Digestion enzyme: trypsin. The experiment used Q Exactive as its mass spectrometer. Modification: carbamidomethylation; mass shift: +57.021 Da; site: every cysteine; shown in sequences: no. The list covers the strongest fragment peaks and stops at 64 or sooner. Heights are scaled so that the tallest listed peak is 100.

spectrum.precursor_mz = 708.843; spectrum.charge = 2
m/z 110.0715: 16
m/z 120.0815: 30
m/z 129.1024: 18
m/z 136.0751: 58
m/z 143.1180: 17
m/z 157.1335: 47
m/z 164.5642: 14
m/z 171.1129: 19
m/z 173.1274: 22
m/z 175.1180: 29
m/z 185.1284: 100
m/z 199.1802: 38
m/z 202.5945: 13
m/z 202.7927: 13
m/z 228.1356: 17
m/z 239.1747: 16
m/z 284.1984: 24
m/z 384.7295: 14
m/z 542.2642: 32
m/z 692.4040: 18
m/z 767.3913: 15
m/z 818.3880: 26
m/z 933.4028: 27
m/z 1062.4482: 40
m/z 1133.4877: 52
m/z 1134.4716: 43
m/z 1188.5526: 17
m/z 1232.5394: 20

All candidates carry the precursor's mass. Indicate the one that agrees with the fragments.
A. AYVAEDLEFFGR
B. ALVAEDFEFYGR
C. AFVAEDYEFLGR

Option: B; peptide: ALVAEDFEFYGR.

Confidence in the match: near certain, 99%
Fragment annotation:
ion	m/z
b2	185.13
Imm-Y	136.08
y9	1133.49
a2	157.13
y8	1062.45
y4	542.26
Imm-F	120.08
y1	175.12
y7	933.40
y6	818.39
b3	284.20
y10	1232.54
VA internal	171.11
VA-CO internal	143.12